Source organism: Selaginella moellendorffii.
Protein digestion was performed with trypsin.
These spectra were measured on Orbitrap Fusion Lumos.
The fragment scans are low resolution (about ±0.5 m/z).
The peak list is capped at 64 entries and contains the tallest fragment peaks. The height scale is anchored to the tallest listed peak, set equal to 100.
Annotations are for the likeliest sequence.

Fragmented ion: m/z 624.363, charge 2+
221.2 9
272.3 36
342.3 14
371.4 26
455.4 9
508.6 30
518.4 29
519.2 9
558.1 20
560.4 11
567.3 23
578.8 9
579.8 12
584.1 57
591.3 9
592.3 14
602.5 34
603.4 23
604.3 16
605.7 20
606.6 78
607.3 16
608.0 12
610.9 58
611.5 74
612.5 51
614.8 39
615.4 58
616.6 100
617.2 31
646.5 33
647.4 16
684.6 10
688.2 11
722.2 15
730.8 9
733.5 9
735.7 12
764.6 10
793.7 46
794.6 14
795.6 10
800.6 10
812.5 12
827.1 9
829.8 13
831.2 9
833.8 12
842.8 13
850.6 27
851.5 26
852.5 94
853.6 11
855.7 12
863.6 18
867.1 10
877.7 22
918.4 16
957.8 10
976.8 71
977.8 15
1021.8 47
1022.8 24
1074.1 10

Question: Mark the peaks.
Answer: y(2) = 272.3 | y(3) = 371.4 | y(4) = 518.4 | y(5) = 646.5 | y(6) = 793.7 | y(8) = 1021.8 | b(3) = 342.3 | b(4) = 455.4 | b(5) = 602.5 | b(7) = 877.7 | b(8) = 976.8 | p-18^2 = 615.4 | y(4)+i = 519.2 | y(5)+i = 647.4 | y(6)+i = 794.6 | b(8)+i = 977.8 | y(8)+i = 1022.8

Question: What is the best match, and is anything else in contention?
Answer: LLDLFQFVPR - 99%

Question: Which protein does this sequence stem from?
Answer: Macro domain-containing protein (SELMODRAFT_91055, D8RDF5), residues 511 to 520; number of other genes with the same peptide: 1.

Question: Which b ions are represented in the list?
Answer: b3, b4, b5, b7 and b8.

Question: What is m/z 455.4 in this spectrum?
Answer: You are looking at b(4) at m/z 455.4, which corresponds to the first 4 residues (LLDL), charge 1+.